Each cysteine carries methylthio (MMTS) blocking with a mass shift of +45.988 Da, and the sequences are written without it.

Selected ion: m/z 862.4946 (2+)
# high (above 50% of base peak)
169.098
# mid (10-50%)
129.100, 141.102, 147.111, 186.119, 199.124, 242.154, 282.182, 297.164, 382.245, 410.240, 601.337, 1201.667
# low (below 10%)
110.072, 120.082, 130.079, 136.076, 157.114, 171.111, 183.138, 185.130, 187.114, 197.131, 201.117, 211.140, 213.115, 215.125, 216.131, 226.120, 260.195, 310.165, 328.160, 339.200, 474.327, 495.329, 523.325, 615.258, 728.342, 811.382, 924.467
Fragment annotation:
* 147.111 = y1
* 260.195 = y2
* 474.327 = y4
* 1201.667 = y11
* 601.337 = y11 2+
* 242.154 = b3
* 339.200 = b4
* 410.240 = b5
* 523.325 = b6
* 382.245 = a5
* 495.329 = a6
* 282.182 = AIP internal
* 615.258 = PTESEA internal
Candidates, best first:
  GAIPALPTESEALTLLK | high, 90%
Modifications: none
Calculated monoisotopic mass: 1722.9768 Da
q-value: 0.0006

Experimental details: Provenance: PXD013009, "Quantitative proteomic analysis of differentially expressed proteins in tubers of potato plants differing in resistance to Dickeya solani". Sample origin: Solanum tuberosum. Sample details: material: tuber tissue. The digesting enzyme was trypsin. Acquired on Q Exactive.